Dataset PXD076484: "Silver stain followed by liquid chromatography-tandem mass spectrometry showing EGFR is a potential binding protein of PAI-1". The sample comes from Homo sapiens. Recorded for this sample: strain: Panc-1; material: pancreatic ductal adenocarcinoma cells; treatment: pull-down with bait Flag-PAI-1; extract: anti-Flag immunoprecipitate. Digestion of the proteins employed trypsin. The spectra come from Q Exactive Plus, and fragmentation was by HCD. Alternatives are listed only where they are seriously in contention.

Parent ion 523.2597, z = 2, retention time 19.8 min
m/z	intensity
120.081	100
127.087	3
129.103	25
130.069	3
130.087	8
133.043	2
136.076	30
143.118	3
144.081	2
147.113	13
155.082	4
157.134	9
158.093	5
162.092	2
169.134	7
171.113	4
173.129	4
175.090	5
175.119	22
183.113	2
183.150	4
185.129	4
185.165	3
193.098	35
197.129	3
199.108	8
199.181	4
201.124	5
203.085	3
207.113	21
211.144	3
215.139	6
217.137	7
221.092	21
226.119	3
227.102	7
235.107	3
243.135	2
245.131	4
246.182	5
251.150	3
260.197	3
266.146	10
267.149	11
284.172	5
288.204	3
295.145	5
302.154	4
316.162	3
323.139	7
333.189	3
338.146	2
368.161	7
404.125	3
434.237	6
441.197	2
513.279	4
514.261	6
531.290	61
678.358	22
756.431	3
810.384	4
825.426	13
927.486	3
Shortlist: {"GYFFPTSAR": "99%"}
Mass error: +1.9 ppm
Explained intensity: 63%
Cleavages seen: 6 of 8
Species: Homo sapiens
Measured neutral mass: 1044.505 Da
Stretches of unproven order: G1-Y2, S7-A8
Marked peaks:
- imm(F), 120.081
- imm(Y), 136.076
- y1-NH3, 158.093
- int. PT-CO, 171.113
- y1, 175.119
- a2, 193.098
- int. PT, 199.108
- b2, 221.092
- int. FP, 245.131
- y5++, 266.146
- int. FF-CO, 267.149
- int. FF, 295.145
- y3-NH3, 316.162
- y3, 333.189
- b3, 368.161
- y4, 434.237
- y5-H2O, 513.279
- y5, 531.290
- y6, 678.358
- y7, 825.426